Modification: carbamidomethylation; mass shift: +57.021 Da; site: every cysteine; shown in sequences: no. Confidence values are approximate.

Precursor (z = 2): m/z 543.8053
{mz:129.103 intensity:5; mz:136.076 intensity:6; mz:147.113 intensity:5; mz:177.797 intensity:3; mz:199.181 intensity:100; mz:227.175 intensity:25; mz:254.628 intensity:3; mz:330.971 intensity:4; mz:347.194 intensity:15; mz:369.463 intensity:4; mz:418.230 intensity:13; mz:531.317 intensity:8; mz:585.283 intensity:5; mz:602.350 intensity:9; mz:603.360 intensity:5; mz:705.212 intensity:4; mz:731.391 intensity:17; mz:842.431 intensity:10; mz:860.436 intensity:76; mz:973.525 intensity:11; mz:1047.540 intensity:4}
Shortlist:
- LIEEALAAEK, high, 99%
PTMs: none; Error: -0.7 ppm; Matched intensity: 88%; Bonds covered: 8 of 9; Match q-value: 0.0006; Organism: Hypsibius exemplaris; Neutral mass: 1085.596 Da
Fragment ions: {"y1": 147.113, "y3": 347.194, "y4": 418.230, "y5": 531.317, "y6": 602.350, "y7": 731.391, "y8": 860.436, "y9": 973.525, "b2": 227.175, "y1-H2O": 129.103, "y8-H2O": 842.431, "a2": 199.181}

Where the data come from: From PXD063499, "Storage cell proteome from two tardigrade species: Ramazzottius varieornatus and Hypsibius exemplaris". Species listed for the study: Ramazzottius varieornatus and Hypsibius exemplaris. Sample details: material: storage cells; treatment: starved 48 h. Digested with trypsin. The measurements used Orbitrap Exploris 480 as the mass spectrometer and HCD for fragmentation.